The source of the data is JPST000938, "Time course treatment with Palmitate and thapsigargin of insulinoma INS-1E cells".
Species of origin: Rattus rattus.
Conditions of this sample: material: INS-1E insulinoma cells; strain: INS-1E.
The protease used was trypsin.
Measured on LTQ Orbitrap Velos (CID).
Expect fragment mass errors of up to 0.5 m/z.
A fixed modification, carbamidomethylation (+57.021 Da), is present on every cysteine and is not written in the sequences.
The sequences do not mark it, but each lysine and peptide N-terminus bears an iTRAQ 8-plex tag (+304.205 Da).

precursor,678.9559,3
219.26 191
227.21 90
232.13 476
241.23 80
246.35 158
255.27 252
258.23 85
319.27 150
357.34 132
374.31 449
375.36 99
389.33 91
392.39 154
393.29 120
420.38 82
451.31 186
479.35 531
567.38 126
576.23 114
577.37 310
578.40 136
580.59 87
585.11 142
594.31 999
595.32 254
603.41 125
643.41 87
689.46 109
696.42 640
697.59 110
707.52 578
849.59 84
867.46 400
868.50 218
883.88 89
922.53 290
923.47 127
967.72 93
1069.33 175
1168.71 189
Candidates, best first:
#1 DM(+15.99)EPEM(+15.99)VCIDSCGR: 0.99
Elemental formula: C72[13C]7H131N22[15N]O31S4
Precursor mass error: -0.5 ppm
Explained intensity: 68%
Backbone bonds with an ion: 9 of 13
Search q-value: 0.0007
Observed mass: 2033.846 Da
Fragment assignments: 232.13 y(2) | 374.31 y(3)-H2O | 375.36 y(3)-H2O isotope | 392.39 a(1) or y(3) | 420.38 b(1) | 479.35 y(4) | 567.38 b(2) | 585.11 b(7)++ | 594.31 y(5) | 595.32 y(5) isotope | 689.46 y(6)-H2O | 696.42 b(3) | 697.59 b(3) isotope | 707.52 y(6) | 867.46 y(7) | 868.50 y(7) isotope | 922.53 b(5) | 923.47 b(5) isotope | 1168.71 b(7)